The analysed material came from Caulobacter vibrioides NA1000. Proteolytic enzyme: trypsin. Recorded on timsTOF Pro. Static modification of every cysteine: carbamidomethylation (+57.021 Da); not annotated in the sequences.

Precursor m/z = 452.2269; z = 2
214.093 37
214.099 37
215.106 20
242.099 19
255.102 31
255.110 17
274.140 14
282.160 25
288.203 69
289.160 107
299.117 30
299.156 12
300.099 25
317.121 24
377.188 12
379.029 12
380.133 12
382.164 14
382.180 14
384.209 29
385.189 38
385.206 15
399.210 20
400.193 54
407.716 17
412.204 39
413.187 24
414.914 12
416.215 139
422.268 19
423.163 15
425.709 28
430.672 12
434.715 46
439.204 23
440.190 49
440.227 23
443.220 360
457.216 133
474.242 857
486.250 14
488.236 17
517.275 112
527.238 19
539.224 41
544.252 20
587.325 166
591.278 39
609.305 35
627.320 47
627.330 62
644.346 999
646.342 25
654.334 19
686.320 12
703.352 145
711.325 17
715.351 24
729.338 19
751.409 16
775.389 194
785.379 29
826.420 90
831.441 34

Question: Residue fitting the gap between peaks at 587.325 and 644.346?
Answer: Gap: 57.021 | Match: glycine (G) | Residue mass: 57.021

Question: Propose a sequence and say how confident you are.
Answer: QMGLGQGGR
Posterior probability: 99%
Alternative assignments: none

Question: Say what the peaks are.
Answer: b2-H2O at 242.099 | y3 at 289.160 | b3-H2O at 299.117 | b3-NH3 at 300.099 | y4-H2O at 399.210 | y4-NH3 at 400.193 | b4-H2O at 412.204 | b4-NH3 at 413.187 | p-H2O²⁺ at 443.220 | y5-NH3 at 457.216 | y5 at 474.242 | y6 at 587.325 | y7-NH3 at 627.320 | y7 at 644.346 | b8-H2O at 711.325 | b8 at 729.338 | y8 at 775.389

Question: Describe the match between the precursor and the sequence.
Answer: That is an error of 0.0 ppm, since the calculated m/z is 452.2269.

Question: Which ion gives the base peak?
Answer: The signal at m/z 644.346 is annotated y7: the last 7 residues (GLGQGGR), charge 1+.